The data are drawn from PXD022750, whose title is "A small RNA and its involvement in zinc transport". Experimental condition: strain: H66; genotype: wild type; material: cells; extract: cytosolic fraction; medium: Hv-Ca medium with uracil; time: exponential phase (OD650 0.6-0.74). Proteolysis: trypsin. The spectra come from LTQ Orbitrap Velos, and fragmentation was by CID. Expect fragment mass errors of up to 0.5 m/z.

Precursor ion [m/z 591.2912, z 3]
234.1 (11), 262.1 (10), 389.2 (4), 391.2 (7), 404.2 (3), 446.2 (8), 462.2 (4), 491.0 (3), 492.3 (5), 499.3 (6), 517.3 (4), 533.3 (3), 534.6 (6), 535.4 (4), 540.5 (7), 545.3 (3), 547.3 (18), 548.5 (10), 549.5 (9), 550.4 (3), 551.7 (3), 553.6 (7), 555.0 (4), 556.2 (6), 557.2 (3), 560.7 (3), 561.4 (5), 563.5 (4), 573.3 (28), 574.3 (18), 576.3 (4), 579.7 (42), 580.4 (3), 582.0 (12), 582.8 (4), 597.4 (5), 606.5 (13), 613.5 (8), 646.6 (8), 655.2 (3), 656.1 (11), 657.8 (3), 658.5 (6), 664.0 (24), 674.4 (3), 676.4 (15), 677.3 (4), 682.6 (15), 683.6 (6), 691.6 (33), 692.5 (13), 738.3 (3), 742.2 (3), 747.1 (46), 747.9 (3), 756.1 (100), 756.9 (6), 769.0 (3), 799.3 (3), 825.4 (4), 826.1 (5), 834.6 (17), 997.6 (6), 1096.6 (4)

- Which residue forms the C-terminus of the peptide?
  R = arginine.

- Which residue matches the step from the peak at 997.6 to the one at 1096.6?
  They sit 99.0 apart, and that matches valine (V) (residue mass 99.1).

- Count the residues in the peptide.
  The peptide is 16 residues long.

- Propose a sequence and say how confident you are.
  NFEAVLDHAVETGVDR 0.99

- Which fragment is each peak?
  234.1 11 a2+
262.1 10 b2+
389.2 4 y3+
391.2 7 b3+
404.2 3 unknown
446.2 8 y4+
462.2 4 b4+
491.0 3 unknown
492.3 5 y9++
499.3 6 b9++
517.3 4 unknown
533.3 3 unknown
534.6 6 unknown
535.4 4 unknown
540.5 7 unknown
545.3 3 unknown
547.3 18 y5+
548.5 10 unknown
549.5 9 unknown
550.4 3 unknown
551.7 3 unknown
553.6 7 unknown
555.0 4 unknown
556.2 6 unknown
557.2 3 unknown
560.7 3 unknown
561.4 5 unknown
563.5 4 unknown
573.3 28 unknown
574.3 18 unknown
576.3 4 unknown
579.7 42 unknown
580.4 3 unknown
582.0 12 unknown
582.8 4 unknown
597.4 5 unknown
606.5 13 y11++
613.5 8 unknown
646.6 8 unknown
655.2 3 unknown
656.1 11 y12++
657.8 3 unknown
658.5 6 unknown
664.0 24 b12++
674.4 3 b6+
676.4 15 y6+
677.3 4 y6+ M+1
682.6 15 y13-H2O++
683.6 6 unknown
691.6 33 y13++
692.5 13 unknown
738.3 3 unknown
742.2 3 unknown
747.1 46 y14-H2O++
747.9 3 unknown
756.1 100 y14++
756.9 6 unknown
769.0 3 unknown
799.3 3 unknown
825.4 4 unknown
826.1 5 unknown
834.6 17 unknown
997.6 6 b9+
1096.6 4 b10+

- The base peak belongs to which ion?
  The identity of the m/z 756.1 peak is y14++: the last 14 residues (EAVLDHAVETGVDR), charge 2+.

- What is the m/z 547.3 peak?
  Identity of m/z 547.3: y5+ - the last 5 residues (TGVDR), charge 1+.

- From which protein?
  Probable cobalt-precorrin-6B C(15)-methyltransferase (decarboxylating) (cbiT, A0A6C0UQV2), residues 107 to 122.